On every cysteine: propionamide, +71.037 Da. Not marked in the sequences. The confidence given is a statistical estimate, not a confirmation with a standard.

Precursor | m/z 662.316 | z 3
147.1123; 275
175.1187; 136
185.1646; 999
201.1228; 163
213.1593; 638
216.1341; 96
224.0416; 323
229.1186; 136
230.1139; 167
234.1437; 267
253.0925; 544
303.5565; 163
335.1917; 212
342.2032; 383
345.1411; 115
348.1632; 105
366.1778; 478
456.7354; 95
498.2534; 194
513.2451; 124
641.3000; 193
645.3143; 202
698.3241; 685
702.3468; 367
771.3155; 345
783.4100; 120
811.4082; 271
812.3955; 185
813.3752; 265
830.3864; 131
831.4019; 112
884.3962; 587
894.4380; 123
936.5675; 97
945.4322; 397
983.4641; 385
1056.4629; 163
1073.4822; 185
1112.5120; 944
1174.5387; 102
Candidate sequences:
  DHIFQGLTQDQGFYTSK (prob. 0.99)
Mods: none | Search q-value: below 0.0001 | Protein's organism: Bos taurus | Measured neutral mass: 1983.926 Da | Order not shown by the fragments: D1-H2, D10-Q11
Identified fragments:
m/z 147.1123: y1
m/z 216.1341: y2-18
m/z 230.1139: TQ internal
m/z 234.1437: y2
m/z 253.0925: b2
m/z 335.1917: y3
m/z 345.1411: TQD internal
m/z 348.1632: b3-18
m/z 366.1778: b3
m/z 456.7354: b8(2+)
m/z 498.2534: y4
m/z 513.2451: b4
m/z 641.3000: b5
m/z 645.3143: y5
m/z 698.3241: b6
m/z 702.3468: y6
m/z 783.4100: a7
m/z 811.4082: b7
m/z 812.3955: y7-18
m/z 813.3752: y7-17
m/z 894.4380: b8-18
m/z 945.4322: y8
m/z 1056.4629: y9-17
m/z 1073.4822: y9
m/z 1174.5387: y10

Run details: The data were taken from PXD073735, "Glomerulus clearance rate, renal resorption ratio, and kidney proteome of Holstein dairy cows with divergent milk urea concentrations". In terms of species, the sample is from Bos taurus. Proteins were proteolysed with trypsin. Spectra from Q Exactive HF.